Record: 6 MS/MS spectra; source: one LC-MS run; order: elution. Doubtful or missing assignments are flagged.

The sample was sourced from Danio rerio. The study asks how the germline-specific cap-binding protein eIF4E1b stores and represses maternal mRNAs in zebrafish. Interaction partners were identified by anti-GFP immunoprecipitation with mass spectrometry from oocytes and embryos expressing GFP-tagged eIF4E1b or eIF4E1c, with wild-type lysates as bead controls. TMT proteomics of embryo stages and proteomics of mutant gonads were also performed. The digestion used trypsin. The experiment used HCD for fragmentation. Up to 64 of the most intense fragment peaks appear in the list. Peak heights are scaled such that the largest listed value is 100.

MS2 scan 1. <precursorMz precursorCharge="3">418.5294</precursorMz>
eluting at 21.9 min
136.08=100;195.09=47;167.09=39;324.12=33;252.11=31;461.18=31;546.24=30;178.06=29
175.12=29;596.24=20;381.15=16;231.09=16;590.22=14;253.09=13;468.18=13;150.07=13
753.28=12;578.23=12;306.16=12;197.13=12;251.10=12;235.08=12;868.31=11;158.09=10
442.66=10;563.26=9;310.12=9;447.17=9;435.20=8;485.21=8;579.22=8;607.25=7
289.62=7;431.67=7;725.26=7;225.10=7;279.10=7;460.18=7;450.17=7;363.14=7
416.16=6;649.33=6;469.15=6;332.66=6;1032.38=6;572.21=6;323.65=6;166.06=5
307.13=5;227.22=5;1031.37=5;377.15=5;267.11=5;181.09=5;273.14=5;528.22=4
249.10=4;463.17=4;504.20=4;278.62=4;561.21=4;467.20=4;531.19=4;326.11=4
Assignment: none found

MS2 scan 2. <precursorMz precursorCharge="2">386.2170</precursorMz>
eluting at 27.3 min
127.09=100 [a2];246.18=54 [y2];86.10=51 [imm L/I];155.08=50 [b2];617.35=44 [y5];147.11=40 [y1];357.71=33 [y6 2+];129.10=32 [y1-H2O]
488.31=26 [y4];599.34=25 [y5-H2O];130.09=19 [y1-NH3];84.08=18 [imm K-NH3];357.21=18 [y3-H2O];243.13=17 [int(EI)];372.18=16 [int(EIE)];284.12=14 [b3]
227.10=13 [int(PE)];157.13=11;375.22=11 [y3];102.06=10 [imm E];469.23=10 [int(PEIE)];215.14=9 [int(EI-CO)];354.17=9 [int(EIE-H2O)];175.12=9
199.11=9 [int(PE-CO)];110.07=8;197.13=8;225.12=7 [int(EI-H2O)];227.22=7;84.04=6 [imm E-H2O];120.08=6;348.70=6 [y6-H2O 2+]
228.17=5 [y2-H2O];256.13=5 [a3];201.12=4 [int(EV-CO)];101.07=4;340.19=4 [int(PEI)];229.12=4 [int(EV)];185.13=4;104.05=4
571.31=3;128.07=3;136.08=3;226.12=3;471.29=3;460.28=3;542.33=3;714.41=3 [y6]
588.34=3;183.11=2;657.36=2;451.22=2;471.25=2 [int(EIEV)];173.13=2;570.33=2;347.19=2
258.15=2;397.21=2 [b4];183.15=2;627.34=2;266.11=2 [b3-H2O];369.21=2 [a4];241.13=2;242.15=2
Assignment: GPEIEVK
Estimated confidence: 90%
Theoretical neutral mass: 770.4174 Da; Error: +2.6 ppm; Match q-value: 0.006

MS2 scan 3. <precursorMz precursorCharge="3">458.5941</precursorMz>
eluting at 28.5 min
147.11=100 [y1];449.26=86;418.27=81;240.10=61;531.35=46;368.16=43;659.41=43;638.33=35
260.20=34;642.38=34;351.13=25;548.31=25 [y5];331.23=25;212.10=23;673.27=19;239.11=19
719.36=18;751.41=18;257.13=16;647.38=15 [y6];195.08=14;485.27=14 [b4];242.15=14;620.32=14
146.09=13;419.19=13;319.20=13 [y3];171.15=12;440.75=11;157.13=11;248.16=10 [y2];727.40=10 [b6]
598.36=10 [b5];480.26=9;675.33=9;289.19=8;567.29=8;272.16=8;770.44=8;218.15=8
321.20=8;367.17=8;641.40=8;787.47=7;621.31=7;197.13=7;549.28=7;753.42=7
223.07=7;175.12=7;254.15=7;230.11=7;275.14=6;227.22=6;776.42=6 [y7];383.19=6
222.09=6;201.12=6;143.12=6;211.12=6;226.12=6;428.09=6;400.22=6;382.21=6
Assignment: KVQELEVTQATK
Estimated confidence: 90%
Theoretical neutral mass: 1372.7562 Da; Error: +3.1 ppm; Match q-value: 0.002
Another precursor seems to contribute: QQQLSALK, 2+, precursor 458.27. Ions: b2 257.13, y2 260.20, y3 331.23, y4 418.27, y5 531.35, y6 659.41, y7 787.47

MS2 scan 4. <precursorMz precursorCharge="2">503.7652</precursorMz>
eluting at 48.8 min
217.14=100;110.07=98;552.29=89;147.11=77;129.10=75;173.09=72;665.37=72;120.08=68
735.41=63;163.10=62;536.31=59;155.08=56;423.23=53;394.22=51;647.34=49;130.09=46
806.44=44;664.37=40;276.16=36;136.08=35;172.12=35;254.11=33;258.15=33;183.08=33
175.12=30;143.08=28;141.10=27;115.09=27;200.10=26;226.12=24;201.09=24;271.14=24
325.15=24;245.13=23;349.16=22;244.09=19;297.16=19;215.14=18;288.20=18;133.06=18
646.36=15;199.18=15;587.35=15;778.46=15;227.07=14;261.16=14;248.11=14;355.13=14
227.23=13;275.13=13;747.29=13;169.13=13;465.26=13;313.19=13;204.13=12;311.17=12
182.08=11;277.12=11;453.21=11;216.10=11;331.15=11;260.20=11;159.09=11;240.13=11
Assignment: no confident match

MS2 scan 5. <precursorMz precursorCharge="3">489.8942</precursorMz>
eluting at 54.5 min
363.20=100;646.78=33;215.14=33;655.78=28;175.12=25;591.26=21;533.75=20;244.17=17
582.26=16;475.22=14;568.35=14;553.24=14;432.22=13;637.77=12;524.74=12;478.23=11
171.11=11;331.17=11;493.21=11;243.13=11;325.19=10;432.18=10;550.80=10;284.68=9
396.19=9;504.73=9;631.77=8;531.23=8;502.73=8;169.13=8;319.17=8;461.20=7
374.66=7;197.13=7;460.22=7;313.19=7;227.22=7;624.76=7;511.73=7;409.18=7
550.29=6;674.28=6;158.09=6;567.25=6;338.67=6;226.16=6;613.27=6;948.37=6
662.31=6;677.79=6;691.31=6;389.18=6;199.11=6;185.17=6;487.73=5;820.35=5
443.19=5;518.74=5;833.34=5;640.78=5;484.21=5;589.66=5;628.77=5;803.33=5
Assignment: unknown

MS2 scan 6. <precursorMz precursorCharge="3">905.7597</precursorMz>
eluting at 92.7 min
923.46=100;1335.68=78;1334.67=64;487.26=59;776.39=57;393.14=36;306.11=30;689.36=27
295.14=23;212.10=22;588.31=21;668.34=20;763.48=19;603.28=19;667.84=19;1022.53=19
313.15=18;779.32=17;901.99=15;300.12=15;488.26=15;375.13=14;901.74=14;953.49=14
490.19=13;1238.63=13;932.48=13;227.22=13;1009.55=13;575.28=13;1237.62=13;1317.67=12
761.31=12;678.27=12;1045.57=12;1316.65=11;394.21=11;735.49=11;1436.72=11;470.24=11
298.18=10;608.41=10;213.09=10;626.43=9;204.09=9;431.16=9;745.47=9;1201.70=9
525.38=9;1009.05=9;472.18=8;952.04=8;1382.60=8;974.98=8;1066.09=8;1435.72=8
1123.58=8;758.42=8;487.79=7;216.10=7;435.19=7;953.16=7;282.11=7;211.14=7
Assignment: no confident match